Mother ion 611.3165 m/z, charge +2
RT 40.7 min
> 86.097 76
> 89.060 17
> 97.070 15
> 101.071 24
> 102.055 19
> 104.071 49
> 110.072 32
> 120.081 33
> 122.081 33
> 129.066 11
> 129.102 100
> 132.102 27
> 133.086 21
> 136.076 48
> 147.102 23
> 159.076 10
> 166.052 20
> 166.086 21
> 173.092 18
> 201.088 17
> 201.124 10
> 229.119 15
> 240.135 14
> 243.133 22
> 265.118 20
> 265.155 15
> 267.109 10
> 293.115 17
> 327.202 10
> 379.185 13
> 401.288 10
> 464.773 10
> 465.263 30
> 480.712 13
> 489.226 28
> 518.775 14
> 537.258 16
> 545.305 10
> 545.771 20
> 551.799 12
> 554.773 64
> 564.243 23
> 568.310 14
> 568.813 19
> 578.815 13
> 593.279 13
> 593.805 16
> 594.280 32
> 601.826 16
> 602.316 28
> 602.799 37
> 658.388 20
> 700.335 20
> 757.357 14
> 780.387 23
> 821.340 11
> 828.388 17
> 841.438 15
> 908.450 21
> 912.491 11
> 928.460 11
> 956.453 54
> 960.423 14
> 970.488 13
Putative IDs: {"YERDQERIL": "95%"}
Molecular formula: C52H84N16O18; Matched intensity: 34%; Bonds covered: 5 of 8; Source protein: Regulator of nonsense transcripts 3B (UPF3B, Q9BZI7); Residues: 352-360; Measured neutral mass: 1220.618 Da; Order not fixed by the main ion series: Y1-E2, R3-D4, Q5-E6
Assignments:
ion	m/z
imm(L/I)	86.097
imm(Q)	101.071
imm(E)	102.055
y1	132.102
imm(Y)	136.076
a2	265.118
b2	293.115
y3	401.288
y7(2+)	465.263
b7-NH3(2+)	480.712
b7(2+)	489.226
b8-NH3(2+)	537.258
b8(2+)	545.771
b4	564.243
parent-H2O(2+)	602.316
parent-NH3(2+)	602.799
y5	658.388
b6	821.340
y7-NH3	912.491
b7-NH3	960.423

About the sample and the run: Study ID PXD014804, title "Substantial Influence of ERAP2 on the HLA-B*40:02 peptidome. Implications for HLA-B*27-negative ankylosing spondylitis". Biological source: Homo sapiens. No protease digestion was performed before the peptides were measured. The measurements used Q Exactive as the mass spectrometer and HCD for fragmentation.